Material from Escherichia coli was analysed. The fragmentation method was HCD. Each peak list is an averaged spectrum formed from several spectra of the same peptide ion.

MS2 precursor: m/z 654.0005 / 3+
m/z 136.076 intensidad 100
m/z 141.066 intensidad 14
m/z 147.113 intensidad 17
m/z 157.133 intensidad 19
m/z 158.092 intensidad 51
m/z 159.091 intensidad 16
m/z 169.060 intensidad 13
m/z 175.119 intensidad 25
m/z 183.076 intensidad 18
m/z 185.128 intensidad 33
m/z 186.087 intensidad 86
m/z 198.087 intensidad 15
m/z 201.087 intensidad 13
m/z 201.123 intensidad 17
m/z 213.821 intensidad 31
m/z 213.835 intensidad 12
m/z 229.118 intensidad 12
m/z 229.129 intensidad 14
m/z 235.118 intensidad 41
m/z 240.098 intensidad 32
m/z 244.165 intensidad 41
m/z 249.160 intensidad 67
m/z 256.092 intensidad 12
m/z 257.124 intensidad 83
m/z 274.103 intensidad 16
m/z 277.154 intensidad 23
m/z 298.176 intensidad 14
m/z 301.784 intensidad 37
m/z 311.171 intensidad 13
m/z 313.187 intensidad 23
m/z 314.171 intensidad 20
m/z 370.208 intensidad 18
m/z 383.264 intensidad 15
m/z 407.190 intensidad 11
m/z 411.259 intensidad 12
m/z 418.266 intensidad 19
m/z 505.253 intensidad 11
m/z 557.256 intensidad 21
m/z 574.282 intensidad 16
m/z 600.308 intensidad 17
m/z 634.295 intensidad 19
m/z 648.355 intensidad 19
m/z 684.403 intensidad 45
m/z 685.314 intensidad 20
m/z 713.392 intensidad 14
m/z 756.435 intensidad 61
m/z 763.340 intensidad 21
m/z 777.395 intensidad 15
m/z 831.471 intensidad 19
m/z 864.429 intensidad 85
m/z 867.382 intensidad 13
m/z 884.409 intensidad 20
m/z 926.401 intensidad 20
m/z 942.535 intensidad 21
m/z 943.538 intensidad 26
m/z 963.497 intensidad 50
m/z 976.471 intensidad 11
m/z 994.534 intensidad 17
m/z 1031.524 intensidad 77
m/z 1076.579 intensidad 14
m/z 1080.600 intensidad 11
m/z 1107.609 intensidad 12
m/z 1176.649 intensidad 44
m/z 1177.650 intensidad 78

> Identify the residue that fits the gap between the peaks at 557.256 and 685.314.
The interval measures 128.058 and matches glutamine (Q), residue mass 128.059.

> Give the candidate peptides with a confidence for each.
QELDAQQALVSETEGTIK (confident)

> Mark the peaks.
147.113 is y1 | 201.123 is y4-NH3²⁺ | 240.098 is b2-H2O | 418.266 is y4 | 557.256 is b5 | 648.355 is y6 | 685.314 is b6 | 777.395 is y7 | 864.429 is y8 | 867.382 is b8-NH3 | 884.409 is b8 | 963.497 is y9 | 1076.579 is y10

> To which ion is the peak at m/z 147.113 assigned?
At m/z 147.113: y1, corresponding to the last residue (K), charge 1+.

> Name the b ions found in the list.
b5, b6 and b8.

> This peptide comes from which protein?
Multidrug resistance protein MdtA (mdtA, P76397), residues 163 to 180.